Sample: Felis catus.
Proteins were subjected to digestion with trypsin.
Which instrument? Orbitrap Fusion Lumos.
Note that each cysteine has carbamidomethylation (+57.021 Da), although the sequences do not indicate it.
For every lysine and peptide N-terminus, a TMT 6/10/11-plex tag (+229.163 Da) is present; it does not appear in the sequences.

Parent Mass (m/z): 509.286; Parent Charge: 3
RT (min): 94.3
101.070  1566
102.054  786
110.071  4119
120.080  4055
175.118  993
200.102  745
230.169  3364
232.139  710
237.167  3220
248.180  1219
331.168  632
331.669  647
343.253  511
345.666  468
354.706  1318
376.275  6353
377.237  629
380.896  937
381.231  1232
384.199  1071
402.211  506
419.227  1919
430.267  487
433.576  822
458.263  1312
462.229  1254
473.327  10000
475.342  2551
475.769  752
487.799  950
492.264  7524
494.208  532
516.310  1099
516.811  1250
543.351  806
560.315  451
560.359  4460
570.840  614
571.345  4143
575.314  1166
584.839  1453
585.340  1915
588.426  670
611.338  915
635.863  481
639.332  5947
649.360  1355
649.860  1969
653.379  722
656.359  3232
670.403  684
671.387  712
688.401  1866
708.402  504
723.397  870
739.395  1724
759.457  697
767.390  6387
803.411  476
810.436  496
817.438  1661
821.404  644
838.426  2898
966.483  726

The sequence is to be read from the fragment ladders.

The precursor sits at m/z 509.286 with charge 3+, so the neutral mass is 1524.836 Da.

From a start of water plus a proton (19.018), the y ions read from the C-terminal end:
y1 376.275: +357.257 = K(+229.16)
y2 473.327: +97.052 = P
y3 560.359: +87.032 = S
y5 759.457: +199.098 = tentatively A + Q, order unknown
Final y -> MH+: 766.39 = a gap (residues unknown)

Stepping through the b ions from the N-terminus, beginning from a proton (1.007):
b1 377.237: +376.230 = F with the terminal +229.16
b2 492.264: +115.027 = D
b3 639.332: +147.068 = F
b4 767.390: +128.058 = Q
b5 838.426: +71.036 = A
b6 966.483: +128.057 = Q
From: last b ion; to: whole peptide (MH+ - H2O); difference: 541.35 = a gap (residues unknown)

The matched peptide is FDFQAQSPK, calculated mass 1524.834 Da.

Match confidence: confident, 99%
Peak identities: 473.327 [y2] | 492.264 [b2] | 767.390 [b4] | 376.275 [y1] | 639.332 [b3] | 560.359 [y3] | 120.080 [Imm-F] | 230.169 [tag ion] | 237.167 [y2++] | 838.426 [b5] | 739.395 [a4] | 101.070 [Imm-Q] | 611.338 [a3] | 200.102 [int. QA] | 966.483 [b6] | 671.387 [y4-NH3] | 759.457 [y5] | 670.403 [y4-H2O] | 821.404 [b5-NH3] | 377.237 [b1] | 810.436 [a5]